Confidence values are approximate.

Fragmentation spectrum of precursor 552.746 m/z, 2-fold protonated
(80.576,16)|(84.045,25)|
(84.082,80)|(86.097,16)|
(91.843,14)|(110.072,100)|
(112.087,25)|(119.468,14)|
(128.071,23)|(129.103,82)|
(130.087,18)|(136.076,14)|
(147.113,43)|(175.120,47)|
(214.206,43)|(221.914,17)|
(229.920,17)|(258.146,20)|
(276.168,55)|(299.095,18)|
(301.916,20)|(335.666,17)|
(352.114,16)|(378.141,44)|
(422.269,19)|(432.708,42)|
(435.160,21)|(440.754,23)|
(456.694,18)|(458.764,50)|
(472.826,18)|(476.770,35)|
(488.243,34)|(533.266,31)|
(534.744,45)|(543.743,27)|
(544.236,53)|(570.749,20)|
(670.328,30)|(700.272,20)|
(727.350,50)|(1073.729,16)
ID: [Gln->pyro-Glu]-QEHGHQETR
Probability correct: 0.99
Formula: C44H65N17O17
Theoretical neutral mass: 1103.4744 Da
Intensity explained: 44%
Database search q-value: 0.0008
From protein: Pre-mRNA-splicing factor CWC22 homolog (CWC22, Q9HCG8)
Position in protein: 749-757
Species: Homo sapiens
Observed mass: 1103.477 Da
Peak assignments: 175.120 = y(1); 276.168 = y(2); 533.266 = y(4); 670.328 = y(5); 335.666 = y(5)^2; 727.350 = y(6); 432.708 = y(7)^2; 378.141 = b(3); 435.160 = b(4); 700.272 = b(6); 84.045 = a(1); 543.743 = parent-H2O^2; 544.236 = parent-NH3^2; 110.072 = H immonium; 112.087 = R-NH3 immonium

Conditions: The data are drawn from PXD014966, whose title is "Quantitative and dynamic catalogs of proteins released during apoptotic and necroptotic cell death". The origin of the sample is Homo sapiens. Sample conditions: time: 7 h; method: label-free. Enzyme: trypsin. Precursors were fragmented using HCD.